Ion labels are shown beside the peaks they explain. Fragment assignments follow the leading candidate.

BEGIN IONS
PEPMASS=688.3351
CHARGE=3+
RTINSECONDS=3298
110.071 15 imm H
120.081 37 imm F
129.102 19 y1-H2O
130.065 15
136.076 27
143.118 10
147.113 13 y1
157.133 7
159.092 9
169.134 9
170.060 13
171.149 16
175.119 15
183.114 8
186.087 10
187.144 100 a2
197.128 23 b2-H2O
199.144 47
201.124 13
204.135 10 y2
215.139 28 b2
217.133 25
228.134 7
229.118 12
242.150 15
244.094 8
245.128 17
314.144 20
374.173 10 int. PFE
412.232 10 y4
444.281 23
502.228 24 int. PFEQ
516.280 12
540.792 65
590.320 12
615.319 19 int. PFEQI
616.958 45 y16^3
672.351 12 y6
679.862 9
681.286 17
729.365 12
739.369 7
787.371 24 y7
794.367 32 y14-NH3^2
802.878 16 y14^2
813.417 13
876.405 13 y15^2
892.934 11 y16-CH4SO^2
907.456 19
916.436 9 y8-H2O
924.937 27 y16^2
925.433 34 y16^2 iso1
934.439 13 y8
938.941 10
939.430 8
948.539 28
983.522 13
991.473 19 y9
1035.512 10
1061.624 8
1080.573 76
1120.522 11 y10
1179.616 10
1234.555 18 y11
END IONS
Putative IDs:
1) TLPFEQINEGFDLM(+15.99)HAGK (near certain, 99%)
PTMs: oxidation on M14
Molecular formula: C92H139N23O29S
Calculated monoisotopic mass: 2061.9830 Da
Precursor mass error: +0.2 ppm
Matched intensity: 47%
Bonds covered: 12 of 17
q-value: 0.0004
Neutral mass: 2061.983 Da
Cleavage: one end was not made by the enzyme
Residues the ladder does not order: T1-L2, E5-I7, L13-M14, H15-A16

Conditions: The material is from Scophthalmus maximus. Recorded for this sample: material: liver lipid droplets; time: 48 hours post-injection; treatment: PBS injection (control). Enzyme used for proteolysis: trypsin. MS2 spectra: HCD, acquired on Q Exactive HF.